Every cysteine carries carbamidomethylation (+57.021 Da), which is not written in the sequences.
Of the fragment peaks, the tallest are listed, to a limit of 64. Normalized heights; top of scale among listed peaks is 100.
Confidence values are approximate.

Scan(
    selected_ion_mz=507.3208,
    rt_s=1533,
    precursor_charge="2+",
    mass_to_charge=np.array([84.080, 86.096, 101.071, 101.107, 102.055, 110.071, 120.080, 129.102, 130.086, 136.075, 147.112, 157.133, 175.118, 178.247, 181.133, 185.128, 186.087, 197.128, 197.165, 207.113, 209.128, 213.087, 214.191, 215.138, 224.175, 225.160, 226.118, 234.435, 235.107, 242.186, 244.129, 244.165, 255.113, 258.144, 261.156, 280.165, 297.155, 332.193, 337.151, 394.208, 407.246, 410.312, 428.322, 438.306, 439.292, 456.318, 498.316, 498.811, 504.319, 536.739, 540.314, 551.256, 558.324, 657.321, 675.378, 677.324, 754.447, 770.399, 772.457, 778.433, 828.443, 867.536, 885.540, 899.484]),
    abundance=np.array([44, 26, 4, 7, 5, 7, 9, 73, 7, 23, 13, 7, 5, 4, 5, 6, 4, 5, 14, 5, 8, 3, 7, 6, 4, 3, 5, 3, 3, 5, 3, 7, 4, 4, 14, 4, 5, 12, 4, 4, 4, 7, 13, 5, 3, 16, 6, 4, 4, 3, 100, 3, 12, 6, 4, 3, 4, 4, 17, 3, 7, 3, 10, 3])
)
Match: KITLP[Oxidation]IANK
Conf.: likely
Peak identities:
- 147.11: y(1)
- 261.16: y(2)
- 332.19: y(3)
- 558.32: y(5)
- 772.46: y(7)
- 885.54: y(8)
- 242.19: b(2)
- 456.32: b(4)
- 867.54: b(8)
- 129.10: y(1)-H2O
- 130.09: y(1)-NH3
- 244.13: y(2)-NH3
- 754.45: y(7)-H2O
- 224.18: b(2)-H2O
- 225.16: b(2)-NH3
- 438.31: b(4)-H2O
- 439.29: b(4)-NH3
- 101.11: a(1)
- 214.19: a(2)
- 428.32: a(4)
- 498.32: p-H2O++
- 498.81: p-NH3++
- 84.08: imm(K-NH3)
- 86.10: imm(L/I)

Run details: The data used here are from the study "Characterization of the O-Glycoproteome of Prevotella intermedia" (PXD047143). The sample material stems from Prevotella intermedia ATCC 25611 = DSM 20706. Recorded for this sample: strain: ATCC 25611. Proteins were digested with trypsin. The spectra were recorded on Orbitrap Fusion Lumos.